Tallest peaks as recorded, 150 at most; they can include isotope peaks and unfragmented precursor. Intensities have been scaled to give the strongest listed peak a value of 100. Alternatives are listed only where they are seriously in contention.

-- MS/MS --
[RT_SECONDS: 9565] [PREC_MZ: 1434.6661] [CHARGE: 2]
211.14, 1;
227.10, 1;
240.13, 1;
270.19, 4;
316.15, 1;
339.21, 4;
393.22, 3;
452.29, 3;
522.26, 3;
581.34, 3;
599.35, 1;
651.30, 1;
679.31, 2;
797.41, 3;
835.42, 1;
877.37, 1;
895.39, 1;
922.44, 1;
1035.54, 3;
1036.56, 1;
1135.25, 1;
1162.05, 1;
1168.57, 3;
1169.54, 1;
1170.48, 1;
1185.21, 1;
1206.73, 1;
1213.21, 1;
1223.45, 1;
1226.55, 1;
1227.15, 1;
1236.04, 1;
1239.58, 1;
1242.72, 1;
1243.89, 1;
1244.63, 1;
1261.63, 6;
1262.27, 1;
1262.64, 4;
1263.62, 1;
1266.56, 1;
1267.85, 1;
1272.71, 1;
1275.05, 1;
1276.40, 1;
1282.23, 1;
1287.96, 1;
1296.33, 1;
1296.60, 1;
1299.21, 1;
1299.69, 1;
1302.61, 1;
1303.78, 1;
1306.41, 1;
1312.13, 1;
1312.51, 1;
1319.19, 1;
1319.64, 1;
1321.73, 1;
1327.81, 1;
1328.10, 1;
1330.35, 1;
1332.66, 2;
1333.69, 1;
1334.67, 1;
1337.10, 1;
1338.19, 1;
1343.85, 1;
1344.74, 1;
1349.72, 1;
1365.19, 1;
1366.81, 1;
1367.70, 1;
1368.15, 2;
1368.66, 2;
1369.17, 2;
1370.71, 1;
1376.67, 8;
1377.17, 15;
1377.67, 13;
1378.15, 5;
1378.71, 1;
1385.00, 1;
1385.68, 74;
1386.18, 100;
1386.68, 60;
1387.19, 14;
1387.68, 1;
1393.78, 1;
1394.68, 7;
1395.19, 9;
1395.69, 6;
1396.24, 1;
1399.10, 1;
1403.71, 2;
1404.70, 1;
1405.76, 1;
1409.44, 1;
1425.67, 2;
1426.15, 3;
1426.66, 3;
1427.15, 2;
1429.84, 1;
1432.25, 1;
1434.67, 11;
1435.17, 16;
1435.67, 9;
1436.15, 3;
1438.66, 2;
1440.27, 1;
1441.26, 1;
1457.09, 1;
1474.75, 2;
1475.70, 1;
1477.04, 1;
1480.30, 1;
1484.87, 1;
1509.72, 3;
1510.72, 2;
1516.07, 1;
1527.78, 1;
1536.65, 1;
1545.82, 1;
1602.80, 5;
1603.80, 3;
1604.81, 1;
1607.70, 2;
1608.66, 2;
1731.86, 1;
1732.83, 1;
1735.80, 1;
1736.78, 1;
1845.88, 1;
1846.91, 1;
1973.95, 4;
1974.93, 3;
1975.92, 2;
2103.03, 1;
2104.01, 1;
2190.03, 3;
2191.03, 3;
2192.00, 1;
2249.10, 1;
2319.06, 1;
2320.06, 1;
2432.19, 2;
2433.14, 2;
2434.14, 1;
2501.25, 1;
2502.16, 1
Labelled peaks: 227.10 internal-PE, 240.13 internal-AAP, 270.19 b2, 339.21 b3-H3PO4, 393.22 y3, 452.29 b4-H3PO4, 522.26 y4, 581.34 b5-H3PO4, 651.30 y5, 679.31 b5, 797.41 b7-H3PO4, 835.42 y7, 877.37 b7-H2O, 895.39 b7, 922.44 y8, 1035.54 y9, 1168.57 b11-H3PO4, 1244.63 y11-NH3, 1261.63 y11, 1262.64 y11+i, 1266.56 b11, 1296.60 b13-H3PO4, 1332.66 y12, 1385.68 parent-H3PO4^2, 1386.18 parent-H3PO4^2+i, 1386.68 parent-H3PO4^2+2i, 1387.19 parent-H3PO4^2+3i, 1403.71 y13, 1425.67 parent-H2O^2, 1426.15 parent-NH3^2, 1426.66 parent-NH3^2+i, 1434.67 parent^2, 1435.17 parent^2+i, 1435.67 parent^2+2i, 1438.66 b15-H3PO4, 1474.75 y14, 1509.72 b16-H3PO4, 1510.72 b16-H3PO4+i, 1527.78 y15-H2O, 1536.65 b15, 1545.82 y15, 1602.80 y16, 1603.80 y16+i, 1604.81 y16+2i, 1607.70 b16, 1731.86 y17, 1735.80 b18-H3PO4, 1845.88 y18, 1973.95 y20, 2103.03 y21, 2104.01 y21+i, 2190.03 y22, 2191.03 y22+i, 2249.10 b23-H3PO4, 2319.06 y23, 2320.06 y23+i, 2432.19 y24
Suggested sequence: RLS[Phospho]LESEGANEGAAAAPELSALEEAFR - strong, 90%
Calculated mass: 2867.3338 Da
Backbone bonds with an ion: 20 of 26
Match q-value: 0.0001
Protein: Tubulin polymerization-promoting protein (Tppp, D3ZQL7)
Species: Rattus norvegicus
Precursor neutral mass: 2867.318 Da
Order not fixed by the main ion series: R1-L2, G8-A9, P17-E18, A21-L22, A25-R27

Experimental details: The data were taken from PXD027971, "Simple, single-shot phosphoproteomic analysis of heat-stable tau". Species listed for the study: Macaca mulatta and Rattus norvegicus. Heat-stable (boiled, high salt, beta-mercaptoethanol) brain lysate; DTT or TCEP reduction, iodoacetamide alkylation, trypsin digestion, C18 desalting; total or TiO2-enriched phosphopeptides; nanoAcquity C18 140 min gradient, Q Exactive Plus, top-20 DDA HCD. Proteins were proteolysed with trypsin.